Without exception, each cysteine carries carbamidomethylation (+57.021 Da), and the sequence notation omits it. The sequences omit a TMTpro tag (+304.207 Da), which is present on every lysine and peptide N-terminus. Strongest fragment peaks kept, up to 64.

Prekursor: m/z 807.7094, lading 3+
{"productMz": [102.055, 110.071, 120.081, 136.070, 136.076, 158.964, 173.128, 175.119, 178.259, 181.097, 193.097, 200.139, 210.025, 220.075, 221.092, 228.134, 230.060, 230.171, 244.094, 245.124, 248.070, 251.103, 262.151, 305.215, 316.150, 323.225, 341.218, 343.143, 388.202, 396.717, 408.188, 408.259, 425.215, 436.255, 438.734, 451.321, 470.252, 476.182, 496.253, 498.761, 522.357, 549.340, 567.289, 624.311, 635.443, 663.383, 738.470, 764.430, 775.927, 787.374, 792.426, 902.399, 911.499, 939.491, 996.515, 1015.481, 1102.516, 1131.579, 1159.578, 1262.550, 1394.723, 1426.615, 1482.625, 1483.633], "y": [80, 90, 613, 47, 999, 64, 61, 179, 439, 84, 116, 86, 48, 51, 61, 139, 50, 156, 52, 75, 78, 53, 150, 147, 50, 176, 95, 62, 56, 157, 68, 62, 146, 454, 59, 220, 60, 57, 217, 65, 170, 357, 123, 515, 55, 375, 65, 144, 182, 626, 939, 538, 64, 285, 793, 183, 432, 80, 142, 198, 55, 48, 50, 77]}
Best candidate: MINEFGYCSLDYGAAYSR - 99%
Elemental formula: C101[13C]7H158N24[15N]2O33S2; Monoisotopic mass: 2420.1102 Da; Precursor mass error: -1.6 ppm; Bond coverage: 17 of 17; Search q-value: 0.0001; Protein's organism: Mus musculus; Measured neutral mass: 2420.106 Da
Peak identities: {"175.119": "y1+", "262.151": "y2+", "425.215": "y3+", "496.253": "y4+", "567.289": "y5+", "624.311": "y6+", "787.374": "y7+", "902.399": "y8+", "1015.481": "y9+", "1102.516": "y10+", "1262.550": "y11+", "1482.625": "y13+", "436.255": "b1+", "549.340": "b2+", "663.383": "b3+", "792.426": "b4+", "939.491": "b5+", "996.515": "b6+", "1159.578": "b7+", "245.124": "y2-NH3+", "408.188": "y3-NH3+", "408.259": "a1+", "764.430": "a4+", "911.499": "a5+", "1131.579": "a7+", "193.097": "int(GY-CO)", "200.139": "int(IN-CO)", "220.075": "int(CS-CO)", "221.092": "int(GY)", "228.134": "int(IN)", "230.060": "int(CS-H2O)", "244.094": "int(NE)", "248.070": "int(CS)", "251.103": "int(YS)", "316.150": "int(SLD)", "476.182": "int(CSLD)", "102.055": "immonium E", "120.081": "immonium F", "136.076": "immonium Y", "305.215": "whole tag", "1483.633": "y13+ isotope"}

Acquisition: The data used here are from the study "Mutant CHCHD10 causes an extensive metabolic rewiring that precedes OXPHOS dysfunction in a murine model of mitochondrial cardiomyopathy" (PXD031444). Sample source (organism): Mus musculus. The sample: material: heart. Digested with trypsin. Fragmentation by HCD; spectra measured on Orbitrap Fusion Lumos.